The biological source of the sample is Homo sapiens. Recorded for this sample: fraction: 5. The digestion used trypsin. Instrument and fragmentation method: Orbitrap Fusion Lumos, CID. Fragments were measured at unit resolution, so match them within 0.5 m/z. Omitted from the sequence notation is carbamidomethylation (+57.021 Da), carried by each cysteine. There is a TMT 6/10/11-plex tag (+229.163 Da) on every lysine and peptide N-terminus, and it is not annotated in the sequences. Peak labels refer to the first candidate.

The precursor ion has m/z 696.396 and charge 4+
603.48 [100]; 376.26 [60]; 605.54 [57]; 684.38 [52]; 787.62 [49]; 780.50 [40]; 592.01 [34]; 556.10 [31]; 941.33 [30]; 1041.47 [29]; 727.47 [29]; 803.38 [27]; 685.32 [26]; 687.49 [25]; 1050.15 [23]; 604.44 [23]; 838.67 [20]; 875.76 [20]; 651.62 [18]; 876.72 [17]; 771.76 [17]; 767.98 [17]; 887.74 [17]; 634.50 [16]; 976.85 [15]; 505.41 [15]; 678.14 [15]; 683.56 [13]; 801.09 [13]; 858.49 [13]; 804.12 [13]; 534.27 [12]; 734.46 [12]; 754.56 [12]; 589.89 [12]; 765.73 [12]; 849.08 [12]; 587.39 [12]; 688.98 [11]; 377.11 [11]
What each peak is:
376.26,y1
377.11,y1 M+1
556.10,b8++
603.48,y3
604.44,y3 M+1
684.38,b4
685.32,b4 M+1
780.50,y12++
849.08,b13++
887.74,y14++
941.33,b15++
976.85,b16++
1050.15,y17++
Shortlist:
#1 NVQLPEVTINEETALAEVNLK	90%
Modifications: only the fixed ones; Formula: C117[13C]8H210N28[15N]2O40; Calculated monoisotopic mass: 2781.5530 Da; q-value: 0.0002; Neutral mass: 2781.555 Da; Residues the ladder does not order: N1-L4, P5-V7, N10-T13, A14-L15, E17-V18, N19-L20